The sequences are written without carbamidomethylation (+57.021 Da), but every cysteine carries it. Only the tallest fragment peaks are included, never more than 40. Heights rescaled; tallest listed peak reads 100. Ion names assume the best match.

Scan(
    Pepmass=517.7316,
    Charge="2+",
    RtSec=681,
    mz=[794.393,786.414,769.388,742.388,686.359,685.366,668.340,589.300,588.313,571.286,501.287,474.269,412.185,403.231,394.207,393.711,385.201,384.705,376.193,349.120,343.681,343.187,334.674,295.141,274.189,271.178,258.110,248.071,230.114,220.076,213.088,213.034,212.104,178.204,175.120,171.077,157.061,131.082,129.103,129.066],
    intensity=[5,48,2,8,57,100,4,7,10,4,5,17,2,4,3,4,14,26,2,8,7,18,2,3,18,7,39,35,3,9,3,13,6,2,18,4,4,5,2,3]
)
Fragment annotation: 175.120 [y1] | 212.104 [int PN] | 220.076 [a2] | 248.071 [b2] | 274.189 [y2] | 334.674 [y6-NH3++] | 343.187 [y6++] | 349.120 [b3] | 384.705 [y7-H2O++] | 385.201 [y7-NH3++] | 393.711 [y7++] | 403.231 [y3] | 412.185 [int PNAE] | 474.269 [y4] | 571.286 [y5-NH3] | 588.313 [y5] | 668.340 [y6-NH3] | 685.366 [y6] | 769.388 [y7-NH3] | 786.414 [y7]
Hits:
1. SCTPNAEVR with an M+1 precursor (high)
Modifications: only the fixed ones | Molecular formula: C40H68N14O16S | Monoisotopic mass: 1032.4658 Da | Explained intensity: 66% | Cleavages seen: 7 of 8 | Precursor neutral mass: 1033.449 Da (M+1 peak) | Residues whose order the peaks leave open: S1-C2

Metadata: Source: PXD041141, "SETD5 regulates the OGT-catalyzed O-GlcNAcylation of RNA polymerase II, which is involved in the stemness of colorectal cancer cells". This one is from Homo sapiens. Digested with trypsin. Recorded with HCD fragmentation (instrument: Orbitrap Fusion Lumos).